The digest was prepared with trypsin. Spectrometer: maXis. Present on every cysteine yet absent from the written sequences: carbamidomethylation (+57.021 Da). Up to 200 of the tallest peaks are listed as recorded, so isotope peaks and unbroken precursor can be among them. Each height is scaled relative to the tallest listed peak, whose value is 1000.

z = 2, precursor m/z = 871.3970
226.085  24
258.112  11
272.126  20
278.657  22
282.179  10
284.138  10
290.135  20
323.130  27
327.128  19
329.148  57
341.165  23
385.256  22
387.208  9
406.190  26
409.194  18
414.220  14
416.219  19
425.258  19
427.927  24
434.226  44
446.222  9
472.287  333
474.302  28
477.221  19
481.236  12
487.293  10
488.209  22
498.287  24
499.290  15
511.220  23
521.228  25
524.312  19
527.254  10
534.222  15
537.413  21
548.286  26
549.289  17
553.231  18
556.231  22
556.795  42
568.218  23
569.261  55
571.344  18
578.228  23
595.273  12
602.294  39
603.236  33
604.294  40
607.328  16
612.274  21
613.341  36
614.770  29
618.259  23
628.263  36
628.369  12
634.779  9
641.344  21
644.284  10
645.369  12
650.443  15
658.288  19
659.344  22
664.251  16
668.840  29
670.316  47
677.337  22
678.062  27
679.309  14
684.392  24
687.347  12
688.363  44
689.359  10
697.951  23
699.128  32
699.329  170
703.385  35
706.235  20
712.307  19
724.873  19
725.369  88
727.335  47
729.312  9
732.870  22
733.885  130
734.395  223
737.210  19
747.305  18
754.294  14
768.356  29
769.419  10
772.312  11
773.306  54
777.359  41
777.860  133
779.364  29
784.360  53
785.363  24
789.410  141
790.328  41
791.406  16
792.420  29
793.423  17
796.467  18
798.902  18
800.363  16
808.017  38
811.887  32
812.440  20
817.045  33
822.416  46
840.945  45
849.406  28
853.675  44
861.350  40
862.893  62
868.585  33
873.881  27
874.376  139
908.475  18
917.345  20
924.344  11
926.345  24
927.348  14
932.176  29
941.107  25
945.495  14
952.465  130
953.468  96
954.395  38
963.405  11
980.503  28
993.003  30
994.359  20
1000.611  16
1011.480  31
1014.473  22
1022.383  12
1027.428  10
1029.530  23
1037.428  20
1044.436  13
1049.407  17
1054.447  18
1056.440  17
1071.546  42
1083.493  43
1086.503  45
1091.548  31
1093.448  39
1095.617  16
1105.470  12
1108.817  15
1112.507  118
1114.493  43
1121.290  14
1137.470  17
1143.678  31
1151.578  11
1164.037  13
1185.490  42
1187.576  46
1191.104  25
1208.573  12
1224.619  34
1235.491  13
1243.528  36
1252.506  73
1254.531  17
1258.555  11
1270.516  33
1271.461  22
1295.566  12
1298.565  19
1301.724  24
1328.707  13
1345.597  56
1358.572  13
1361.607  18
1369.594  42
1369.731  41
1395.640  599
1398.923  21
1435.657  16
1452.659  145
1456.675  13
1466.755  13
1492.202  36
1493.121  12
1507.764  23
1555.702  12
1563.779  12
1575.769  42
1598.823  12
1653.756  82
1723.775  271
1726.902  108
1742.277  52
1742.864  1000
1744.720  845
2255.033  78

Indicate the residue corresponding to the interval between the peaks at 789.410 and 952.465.
The gap amounts to 163.055; the matching residue is tyrosine (Y) at residue mass 163.063.

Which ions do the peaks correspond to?
ion	m/z
y4	472.287
y6	688.363
y7	789.410
y8	952.465
y9	1112.507
y11	1395.640
y12	1452.659
y13 2+	777.359
b3	290.135
b7	790.328
b11	1270.516
y13-H2O 2+	768.356
b3-H2O	272.126
b4-H2O	329.148
b6-H2O	612.274
b7-H2O	772.312
b10-H2O	1137.470
b11-H2O	1252.506
precursor-NH3 2+	862.893
y8 isotope	953.468

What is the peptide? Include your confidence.
STTGPWCYTTDPTVR
How sure: 0.99